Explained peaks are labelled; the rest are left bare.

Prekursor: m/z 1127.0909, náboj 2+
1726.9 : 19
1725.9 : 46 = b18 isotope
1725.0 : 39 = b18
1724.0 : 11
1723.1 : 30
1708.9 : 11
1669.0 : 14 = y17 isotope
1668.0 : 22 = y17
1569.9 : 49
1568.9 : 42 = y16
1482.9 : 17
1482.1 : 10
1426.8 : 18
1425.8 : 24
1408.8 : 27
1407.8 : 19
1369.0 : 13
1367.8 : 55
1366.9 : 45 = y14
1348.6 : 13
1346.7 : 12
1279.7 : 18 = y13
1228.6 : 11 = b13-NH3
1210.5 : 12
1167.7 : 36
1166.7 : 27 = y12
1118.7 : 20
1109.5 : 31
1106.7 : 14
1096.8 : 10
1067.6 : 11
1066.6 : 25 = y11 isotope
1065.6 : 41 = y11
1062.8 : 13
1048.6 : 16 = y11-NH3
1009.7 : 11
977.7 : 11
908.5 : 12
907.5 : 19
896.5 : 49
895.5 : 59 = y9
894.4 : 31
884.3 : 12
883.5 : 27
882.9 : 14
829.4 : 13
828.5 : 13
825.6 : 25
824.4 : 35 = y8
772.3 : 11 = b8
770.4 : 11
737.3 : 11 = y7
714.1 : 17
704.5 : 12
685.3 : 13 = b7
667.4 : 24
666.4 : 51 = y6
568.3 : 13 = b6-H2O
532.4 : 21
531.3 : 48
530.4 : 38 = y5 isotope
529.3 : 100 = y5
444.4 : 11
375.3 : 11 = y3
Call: NAAESIVSDSLTGLASAHPGSIR [very likely, 90%]
Chemical formula: C94H157N29O35
Calculated mass: 2252.1397 Da
Share of listed intensity explained: 45%
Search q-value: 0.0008
Protein match: Dihydroxyacetone kinase (L860_00830, A0A9X5LW17)
Protein's organism: Cutibacterium granulosum
Precursor neutral mass: 2252.167 Da
Cleavage: one end was not made by the enzyme

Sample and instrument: The sample under study is from Cutibacterium granulosum DSM 20700. The enzyme used for digestion was trypsin. How were the spectra acquired? On Orbitrap Fusion Lumos, using CID. Fragment tolerance: 0.5 m/z.